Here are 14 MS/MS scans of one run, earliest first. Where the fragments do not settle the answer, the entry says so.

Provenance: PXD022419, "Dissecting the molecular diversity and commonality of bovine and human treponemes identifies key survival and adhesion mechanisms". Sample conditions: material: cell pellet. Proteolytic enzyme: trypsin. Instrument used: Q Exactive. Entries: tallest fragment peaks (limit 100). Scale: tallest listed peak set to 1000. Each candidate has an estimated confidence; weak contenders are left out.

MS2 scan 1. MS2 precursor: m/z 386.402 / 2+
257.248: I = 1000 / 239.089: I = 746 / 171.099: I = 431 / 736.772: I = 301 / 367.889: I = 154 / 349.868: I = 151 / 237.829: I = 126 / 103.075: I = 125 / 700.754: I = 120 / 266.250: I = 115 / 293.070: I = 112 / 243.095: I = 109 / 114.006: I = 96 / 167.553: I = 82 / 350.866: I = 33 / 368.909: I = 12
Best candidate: unknown
Observed mass: 770.789 Da

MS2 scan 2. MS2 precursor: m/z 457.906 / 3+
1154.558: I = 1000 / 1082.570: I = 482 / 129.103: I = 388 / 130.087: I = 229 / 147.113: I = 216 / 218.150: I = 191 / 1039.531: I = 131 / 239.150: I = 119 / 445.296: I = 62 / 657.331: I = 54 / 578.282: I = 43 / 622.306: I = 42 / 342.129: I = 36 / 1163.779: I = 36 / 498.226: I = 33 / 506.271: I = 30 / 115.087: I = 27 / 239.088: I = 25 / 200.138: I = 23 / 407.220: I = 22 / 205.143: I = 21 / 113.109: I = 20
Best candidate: VRTNADRPEDAK
Match probability: 90%
Cleavages seen: 5 of 11
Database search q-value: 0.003
Protein match: Pyruvate, phosphate dikinase (HMPREF9195_01459, A0AA87NQM2)
Position in protein: 552-563
Observed mass: 1370.696 Da
Residues whose order the peaks leave open: V1-D6, P8-E9
Fragment annotation: 1154.56 (b10), 129.10 (y1-H2O), 130.09 (y1-NH3), 147.11 (y1), 218.15 (y2), 1039.53 (b9), 239.15 (b2-NH3), 657.33 (b6), 342.13 (int PED), 200.14 (y2-H2O), 407.22 (b7^2)

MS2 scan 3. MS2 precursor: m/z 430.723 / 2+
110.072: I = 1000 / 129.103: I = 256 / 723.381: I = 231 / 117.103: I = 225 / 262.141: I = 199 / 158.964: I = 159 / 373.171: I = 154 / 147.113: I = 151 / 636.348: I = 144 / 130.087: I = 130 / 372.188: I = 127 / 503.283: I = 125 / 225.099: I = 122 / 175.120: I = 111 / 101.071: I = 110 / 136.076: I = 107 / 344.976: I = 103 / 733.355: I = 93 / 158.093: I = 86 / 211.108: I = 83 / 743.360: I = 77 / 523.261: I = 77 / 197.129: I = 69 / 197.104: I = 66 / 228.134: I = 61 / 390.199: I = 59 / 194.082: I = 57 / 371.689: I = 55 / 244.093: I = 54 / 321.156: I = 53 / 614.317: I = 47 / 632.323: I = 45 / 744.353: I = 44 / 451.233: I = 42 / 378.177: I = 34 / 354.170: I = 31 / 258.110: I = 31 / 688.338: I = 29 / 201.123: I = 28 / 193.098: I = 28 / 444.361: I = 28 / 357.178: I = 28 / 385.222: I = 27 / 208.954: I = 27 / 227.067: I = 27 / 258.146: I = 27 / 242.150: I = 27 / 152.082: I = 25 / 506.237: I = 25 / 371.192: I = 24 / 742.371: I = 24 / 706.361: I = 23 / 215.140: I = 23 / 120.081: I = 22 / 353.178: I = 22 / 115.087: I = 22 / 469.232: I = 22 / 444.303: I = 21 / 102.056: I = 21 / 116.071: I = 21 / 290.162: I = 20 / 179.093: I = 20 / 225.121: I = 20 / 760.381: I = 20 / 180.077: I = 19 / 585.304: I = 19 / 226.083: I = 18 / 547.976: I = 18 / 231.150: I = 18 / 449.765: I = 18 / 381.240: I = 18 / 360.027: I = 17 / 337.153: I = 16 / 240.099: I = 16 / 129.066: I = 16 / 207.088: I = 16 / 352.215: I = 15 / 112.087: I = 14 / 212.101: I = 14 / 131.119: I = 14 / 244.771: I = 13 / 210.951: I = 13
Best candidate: HSLGAGYR
Match probability: 70%
Observed mass: 859.431 Da
Fragment annotation: 110.07 (immonium H), 723.38 (y7), 636.35 (y6), 225.10 (b2), 175.12 (y1), 136.08 (immonium Y), 158.09 (y1-NH3), 523.26 (b6), 197.10 (a2), 321.16 (y2-NH3), 378.18 (y3-NH3), 258.15 (int SLG), 242.15 (int LGA), 506.24 (y5-NH3), 706.36 (y7-NH3), 207.09 (b2-H2O), 112.09 (immonium R-NH3)

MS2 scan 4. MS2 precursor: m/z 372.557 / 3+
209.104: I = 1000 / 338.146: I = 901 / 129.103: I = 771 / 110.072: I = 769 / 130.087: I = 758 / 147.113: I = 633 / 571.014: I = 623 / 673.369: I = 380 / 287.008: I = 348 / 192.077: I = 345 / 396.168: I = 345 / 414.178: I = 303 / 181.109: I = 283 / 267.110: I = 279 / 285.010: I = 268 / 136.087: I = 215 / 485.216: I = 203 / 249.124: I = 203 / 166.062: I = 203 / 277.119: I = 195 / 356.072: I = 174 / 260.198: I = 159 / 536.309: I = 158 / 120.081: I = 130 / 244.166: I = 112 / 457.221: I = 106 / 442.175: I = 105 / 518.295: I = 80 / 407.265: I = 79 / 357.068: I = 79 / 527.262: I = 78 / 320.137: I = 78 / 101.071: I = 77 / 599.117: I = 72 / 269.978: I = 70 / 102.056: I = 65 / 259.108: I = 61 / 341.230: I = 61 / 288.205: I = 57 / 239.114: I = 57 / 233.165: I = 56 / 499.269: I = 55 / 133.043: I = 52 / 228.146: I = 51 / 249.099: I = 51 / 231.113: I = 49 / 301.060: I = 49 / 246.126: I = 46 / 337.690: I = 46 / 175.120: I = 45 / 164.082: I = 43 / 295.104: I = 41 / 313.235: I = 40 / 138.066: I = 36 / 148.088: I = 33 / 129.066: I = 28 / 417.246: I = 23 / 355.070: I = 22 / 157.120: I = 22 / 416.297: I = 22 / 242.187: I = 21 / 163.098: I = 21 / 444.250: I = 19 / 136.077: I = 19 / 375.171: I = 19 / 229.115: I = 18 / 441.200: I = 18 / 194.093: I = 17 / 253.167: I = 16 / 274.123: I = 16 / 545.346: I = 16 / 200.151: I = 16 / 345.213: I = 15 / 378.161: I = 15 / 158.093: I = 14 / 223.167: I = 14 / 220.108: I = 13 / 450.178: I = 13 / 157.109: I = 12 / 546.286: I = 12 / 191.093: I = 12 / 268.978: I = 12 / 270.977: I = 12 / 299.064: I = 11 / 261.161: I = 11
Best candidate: RAITEEIRK
Match probability: 70%
Lower-ranked matches: RAITEERIK (prob. 5%)
Two adjacent residues could be the other way round.
Observed mass: 1114.649 Da
Fragment annotation (best match): 129.10 (y1-H2O), 130.09 (y1-NH3), 147.11 (y1), 102.06 (immonium E), 341.23 (b3), 228.15 (b2), 337.69 (y5^2), 313.24 (a3), 416.30 (y3), 545.35 (y4), 200.15 (a2)

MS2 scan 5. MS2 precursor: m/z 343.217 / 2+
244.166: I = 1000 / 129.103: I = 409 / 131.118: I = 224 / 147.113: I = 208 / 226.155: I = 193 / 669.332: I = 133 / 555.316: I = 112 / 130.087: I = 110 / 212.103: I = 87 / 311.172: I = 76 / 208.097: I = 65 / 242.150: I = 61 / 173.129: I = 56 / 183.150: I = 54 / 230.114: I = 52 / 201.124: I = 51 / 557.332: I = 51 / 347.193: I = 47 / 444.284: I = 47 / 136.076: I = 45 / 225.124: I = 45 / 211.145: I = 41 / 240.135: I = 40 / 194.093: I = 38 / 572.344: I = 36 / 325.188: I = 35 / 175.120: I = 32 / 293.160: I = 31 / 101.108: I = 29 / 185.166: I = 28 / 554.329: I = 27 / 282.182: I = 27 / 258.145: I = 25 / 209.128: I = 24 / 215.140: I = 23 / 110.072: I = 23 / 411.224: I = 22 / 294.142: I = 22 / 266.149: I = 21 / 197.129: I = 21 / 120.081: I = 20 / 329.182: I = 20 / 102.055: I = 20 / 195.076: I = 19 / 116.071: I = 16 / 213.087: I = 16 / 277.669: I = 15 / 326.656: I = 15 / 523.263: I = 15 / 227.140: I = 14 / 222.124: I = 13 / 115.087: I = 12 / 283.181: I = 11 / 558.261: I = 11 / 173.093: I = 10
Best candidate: none found
Observed mass: 684.419 Da

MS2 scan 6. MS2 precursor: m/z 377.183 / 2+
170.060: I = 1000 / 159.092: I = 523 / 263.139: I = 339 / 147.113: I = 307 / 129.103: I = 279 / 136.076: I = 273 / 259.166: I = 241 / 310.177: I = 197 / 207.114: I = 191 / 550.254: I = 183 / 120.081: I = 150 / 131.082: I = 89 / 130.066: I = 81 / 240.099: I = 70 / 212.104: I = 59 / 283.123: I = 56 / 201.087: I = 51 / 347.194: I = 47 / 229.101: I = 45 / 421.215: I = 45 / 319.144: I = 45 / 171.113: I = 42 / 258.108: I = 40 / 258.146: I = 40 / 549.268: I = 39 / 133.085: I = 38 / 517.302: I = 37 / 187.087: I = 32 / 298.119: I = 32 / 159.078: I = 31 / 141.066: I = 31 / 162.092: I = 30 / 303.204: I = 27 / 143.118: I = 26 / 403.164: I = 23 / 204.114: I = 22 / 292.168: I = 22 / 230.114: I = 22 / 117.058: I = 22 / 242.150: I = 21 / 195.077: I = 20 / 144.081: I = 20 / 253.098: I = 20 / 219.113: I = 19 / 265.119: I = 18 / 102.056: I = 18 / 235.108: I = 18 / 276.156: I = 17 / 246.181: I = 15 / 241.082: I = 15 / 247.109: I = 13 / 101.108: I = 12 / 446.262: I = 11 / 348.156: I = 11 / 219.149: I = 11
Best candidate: unassigned
Observed mass: 752.351 Da

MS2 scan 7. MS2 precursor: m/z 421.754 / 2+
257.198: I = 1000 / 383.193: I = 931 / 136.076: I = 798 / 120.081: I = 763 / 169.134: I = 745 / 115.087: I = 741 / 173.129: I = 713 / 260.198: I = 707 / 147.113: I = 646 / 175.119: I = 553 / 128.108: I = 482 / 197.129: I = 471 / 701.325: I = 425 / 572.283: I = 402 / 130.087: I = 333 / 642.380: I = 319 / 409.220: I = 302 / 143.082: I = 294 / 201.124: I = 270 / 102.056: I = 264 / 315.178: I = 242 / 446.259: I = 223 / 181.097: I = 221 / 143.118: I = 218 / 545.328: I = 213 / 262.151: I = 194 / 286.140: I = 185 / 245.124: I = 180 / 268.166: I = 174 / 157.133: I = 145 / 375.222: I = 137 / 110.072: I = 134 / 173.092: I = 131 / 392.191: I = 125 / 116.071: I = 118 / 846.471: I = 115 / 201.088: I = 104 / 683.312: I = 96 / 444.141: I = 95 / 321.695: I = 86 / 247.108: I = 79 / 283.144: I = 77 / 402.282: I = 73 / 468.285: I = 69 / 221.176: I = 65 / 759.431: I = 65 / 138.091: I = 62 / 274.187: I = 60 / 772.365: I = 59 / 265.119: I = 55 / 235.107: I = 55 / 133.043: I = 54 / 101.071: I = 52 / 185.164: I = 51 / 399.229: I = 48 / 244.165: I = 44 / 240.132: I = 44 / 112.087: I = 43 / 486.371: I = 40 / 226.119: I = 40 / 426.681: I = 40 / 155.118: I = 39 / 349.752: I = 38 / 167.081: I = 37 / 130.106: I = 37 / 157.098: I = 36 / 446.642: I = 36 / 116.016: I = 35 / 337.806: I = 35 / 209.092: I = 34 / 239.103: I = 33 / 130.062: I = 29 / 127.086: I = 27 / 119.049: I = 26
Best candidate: VTPVADIK
Match probability: 90%
Cleavages seen: 6 of 7
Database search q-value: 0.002
Protein match: Aspartate carbamoyltransferase, regulatory subunit (HMPREF9195_00475, A0AA87NTP7)
Position in protein: 140-147
Observed mass: 841.493 Da
Residues whose order the peaks leave open: V1-T2
Fragment annotation: 383.19 (int PVAD), 173.13 (a2), 260.20 (y2), 147.11 (y1), 130.09 (y1-NH3), 642.38 (y6), 201.12 (b2), 446.26 (y4), 545.33 (y5), 286.14 (int VAD), 268.17 (int PVA), 375.22 (y3), 321.70 (y6^2), 468.29 (b5)
Apparently also in the isolation window: AAEYFSR [z=2] - 143.08 (b2), 175.12 (y1), 262.15 (y2), 409.22 (y3), 572.28 (y4), 701.33 (y5), 772.37 (y6)

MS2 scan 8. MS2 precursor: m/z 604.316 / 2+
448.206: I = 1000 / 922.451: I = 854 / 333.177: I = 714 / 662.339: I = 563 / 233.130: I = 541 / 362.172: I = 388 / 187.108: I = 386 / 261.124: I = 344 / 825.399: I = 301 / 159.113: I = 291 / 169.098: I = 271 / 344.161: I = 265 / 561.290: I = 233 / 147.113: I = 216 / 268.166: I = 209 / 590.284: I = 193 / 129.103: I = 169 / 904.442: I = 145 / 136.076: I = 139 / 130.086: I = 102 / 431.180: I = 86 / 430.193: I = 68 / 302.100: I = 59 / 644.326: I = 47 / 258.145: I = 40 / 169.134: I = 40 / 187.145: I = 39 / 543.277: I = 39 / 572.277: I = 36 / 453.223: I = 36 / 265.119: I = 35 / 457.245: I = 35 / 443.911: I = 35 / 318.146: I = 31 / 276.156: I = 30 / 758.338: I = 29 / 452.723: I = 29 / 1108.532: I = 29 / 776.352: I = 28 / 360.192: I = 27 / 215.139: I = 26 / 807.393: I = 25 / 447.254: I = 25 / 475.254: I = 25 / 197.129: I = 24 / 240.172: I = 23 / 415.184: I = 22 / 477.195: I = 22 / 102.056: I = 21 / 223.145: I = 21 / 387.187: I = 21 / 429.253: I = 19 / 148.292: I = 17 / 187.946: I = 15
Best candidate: unidentified
Observed mass: 1206.617 Da

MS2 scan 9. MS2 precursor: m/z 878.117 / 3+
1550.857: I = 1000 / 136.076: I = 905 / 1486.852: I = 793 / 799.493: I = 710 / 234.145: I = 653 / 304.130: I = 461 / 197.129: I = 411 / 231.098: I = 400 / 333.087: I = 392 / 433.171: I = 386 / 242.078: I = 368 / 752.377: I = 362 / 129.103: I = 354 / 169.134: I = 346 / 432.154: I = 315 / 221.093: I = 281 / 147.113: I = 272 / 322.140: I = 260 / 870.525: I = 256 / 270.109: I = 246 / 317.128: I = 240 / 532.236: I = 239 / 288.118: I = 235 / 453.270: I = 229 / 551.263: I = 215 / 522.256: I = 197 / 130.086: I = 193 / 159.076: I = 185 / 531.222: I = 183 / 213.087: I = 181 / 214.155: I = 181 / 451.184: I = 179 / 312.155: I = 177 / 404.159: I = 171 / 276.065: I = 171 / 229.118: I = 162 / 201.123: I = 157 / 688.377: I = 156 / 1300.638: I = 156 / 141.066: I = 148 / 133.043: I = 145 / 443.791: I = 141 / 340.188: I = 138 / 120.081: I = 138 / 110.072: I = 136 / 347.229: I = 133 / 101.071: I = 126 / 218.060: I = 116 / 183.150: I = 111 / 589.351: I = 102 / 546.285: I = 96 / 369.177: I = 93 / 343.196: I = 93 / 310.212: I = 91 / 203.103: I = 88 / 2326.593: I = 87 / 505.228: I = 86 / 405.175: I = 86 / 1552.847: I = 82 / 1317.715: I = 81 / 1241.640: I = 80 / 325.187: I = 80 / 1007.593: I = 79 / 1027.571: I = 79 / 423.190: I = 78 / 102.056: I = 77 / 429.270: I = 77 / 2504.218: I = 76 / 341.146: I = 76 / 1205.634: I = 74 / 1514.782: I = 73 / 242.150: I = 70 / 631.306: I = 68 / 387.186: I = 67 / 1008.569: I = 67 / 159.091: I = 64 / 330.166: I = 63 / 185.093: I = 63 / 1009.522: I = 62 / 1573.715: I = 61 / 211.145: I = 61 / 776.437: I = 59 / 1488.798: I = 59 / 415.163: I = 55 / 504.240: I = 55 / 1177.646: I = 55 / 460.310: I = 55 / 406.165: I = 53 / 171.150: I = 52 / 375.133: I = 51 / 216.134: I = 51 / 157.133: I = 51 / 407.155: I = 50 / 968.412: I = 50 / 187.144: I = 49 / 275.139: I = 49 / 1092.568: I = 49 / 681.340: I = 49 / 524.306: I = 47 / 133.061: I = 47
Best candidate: unassigned
Observed mass: 2631.329 Da
Several fragments fit a peptide of similar m/z: YGTEVVDC(+57.02)GVPVLSM(+15.99)HAPIELISK [z=3] - 147.11 (y1), 221.09 (b2), 234.15 (y2), 322.14 (b3), 347.23 (y3), 451.18 (b4), 460.31 (y4), 589.35 (y5), 799.49 (y7), 870.53 (y8), 1007.59 (y9), 1550.86 (y14)

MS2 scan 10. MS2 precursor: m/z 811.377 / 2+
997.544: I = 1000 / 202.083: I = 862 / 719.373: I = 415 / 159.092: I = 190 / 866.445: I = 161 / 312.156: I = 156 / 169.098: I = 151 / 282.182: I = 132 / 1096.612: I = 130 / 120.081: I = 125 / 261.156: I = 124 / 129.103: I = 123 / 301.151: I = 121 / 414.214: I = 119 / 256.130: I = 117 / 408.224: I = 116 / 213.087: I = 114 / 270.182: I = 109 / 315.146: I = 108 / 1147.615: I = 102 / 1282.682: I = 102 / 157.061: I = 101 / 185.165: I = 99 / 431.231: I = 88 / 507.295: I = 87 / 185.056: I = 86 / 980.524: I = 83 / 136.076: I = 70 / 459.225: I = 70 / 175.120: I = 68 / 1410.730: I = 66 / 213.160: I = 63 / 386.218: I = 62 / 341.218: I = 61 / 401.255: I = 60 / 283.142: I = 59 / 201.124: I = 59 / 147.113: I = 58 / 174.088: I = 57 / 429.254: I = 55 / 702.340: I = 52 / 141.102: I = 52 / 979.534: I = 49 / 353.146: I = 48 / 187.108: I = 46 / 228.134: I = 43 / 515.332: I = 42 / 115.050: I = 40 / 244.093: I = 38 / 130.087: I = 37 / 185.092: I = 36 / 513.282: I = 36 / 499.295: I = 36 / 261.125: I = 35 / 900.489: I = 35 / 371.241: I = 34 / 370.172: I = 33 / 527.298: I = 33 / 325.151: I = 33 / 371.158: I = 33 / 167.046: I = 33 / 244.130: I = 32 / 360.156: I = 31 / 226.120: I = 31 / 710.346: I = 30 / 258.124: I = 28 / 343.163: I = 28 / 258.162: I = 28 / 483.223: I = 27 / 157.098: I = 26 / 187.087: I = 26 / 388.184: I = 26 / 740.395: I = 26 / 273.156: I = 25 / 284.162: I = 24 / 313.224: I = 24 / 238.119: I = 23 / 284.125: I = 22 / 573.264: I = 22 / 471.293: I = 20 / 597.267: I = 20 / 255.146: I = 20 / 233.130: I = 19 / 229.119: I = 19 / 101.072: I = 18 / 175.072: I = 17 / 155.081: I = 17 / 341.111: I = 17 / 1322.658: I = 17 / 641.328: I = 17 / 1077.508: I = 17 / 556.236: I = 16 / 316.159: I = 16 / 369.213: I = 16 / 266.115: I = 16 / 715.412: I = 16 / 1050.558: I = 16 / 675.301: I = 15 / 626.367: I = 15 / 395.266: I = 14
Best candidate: unknown
Observed mass: 1620.739 Da
Several fragments fit a peptide of similar m/z: IVGAWVPGQAENLLR [z=2] - 175.12 (y1), 213.16 (b2), 270.18 (b3), 341.22 (b4), 515.33 (y4), 527.30 (b5), 626.37 (b6), 715.41 (y6), 900.49 (y8), 979.53 (b10), 997.54 (y9), 1096.61 (y10), 1282.68 (y11)

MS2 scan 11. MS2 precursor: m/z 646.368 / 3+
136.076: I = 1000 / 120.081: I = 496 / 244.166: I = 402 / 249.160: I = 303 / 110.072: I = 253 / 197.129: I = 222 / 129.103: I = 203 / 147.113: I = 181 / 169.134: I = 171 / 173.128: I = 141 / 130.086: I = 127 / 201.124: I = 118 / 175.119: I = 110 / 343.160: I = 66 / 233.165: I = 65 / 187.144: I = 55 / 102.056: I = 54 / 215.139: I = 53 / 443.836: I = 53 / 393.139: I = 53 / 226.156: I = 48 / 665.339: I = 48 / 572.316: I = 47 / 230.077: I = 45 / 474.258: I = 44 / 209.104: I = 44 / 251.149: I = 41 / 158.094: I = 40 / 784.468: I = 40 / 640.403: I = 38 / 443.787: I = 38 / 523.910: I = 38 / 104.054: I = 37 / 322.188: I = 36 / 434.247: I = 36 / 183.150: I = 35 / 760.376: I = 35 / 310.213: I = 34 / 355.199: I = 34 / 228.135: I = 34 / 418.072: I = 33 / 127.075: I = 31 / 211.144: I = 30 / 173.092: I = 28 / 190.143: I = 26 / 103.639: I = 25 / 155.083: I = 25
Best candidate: unidentified
Observed mass: 1936.082 Da

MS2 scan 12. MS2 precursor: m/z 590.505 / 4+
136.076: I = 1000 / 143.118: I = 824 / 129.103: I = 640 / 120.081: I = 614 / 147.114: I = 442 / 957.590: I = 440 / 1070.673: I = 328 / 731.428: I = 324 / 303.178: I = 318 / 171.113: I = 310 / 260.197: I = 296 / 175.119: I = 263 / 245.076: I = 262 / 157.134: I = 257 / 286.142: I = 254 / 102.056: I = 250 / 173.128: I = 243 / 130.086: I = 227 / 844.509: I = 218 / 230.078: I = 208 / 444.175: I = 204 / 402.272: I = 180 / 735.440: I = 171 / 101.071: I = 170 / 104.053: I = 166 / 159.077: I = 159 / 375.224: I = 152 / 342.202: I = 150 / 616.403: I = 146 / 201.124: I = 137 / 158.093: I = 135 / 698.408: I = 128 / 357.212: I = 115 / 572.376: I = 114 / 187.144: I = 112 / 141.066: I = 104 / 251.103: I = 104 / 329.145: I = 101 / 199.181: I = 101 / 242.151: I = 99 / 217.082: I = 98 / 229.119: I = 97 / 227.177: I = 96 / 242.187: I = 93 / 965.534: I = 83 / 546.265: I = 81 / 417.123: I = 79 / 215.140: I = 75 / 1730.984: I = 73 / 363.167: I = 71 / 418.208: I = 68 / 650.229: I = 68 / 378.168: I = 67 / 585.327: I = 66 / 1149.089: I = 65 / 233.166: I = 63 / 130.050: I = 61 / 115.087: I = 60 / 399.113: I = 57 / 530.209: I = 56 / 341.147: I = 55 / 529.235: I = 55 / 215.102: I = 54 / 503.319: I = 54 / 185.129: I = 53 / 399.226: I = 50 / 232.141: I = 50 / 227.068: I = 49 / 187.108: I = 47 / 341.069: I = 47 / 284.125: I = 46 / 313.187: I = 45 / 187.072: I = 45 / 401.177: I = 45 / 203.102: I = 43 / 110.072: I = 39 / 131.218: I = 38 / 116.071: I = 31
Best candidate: no confident match
Observed mass: 2357.991 Da
Several fragments fit a peptide of similar m/z: NDVDYVVTEYGIAALK [z=3] - 147.11 (y1), 230.08 (b2), 260.20 (y2), 329.15 (b3), 402.27 (y4), 444.18 (b4), 572.38 (y6), 735.44 (y7), 965.53 (y9)

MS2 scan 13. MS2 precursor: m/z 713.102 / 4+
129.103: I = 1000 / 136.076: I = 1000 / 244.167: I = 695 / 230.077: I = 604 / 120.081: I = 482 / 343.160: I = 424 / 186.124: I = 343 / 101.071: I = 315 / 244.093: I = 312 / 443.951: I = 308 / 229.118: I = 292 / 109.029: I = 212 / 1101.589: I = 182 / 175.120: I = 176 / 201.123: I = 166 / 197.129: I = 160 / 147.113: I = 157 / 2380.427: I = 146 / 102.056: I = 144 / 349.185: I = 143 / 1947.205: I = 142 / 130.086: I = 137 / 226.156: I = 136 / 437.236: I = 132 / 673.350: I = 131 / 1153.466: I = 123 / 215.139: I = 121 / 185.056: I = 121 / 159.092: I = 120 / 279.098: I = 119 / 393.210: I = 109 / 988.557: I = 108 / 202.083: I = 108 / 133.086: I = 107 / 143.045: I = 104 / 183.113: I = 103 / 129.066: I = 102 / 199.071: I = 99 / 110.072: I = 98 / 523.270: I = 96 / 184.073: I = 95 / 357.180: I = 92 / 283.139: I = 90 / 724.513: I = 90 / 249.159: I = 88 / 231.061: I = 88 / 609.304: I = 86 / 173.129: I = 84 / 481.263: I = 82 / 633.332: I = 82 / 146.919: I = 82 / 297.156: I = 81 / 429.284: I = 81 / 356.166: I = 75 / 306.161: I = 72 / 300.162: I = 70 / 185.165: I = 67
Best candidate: not identified
Observed mass: 2848.379 Da

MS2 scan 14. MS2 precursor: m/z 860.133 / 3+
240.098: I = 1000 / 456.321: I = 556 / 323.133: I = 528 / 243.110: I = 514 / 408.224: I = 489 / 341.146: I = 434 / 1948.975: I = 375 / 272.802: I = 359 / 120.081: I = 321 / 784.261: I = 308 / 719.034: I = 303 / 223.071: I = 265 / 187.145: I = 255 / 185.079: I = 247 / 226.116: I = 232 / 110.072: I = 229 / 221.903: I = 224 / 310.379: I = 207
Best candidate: (-17.03)-QQTIQYINQLALDISC(+57.02)HLPIVK
Match probability: 60%
Observed mass: 2577.377 Da
Fragment annotation: 240.10 (b2), 456.32 (y4), 323.13 (b3-H2O), 243.11 (int NQ), 341.15 (b3), 223.07 (b2-NH3), 110.07 (immonium H)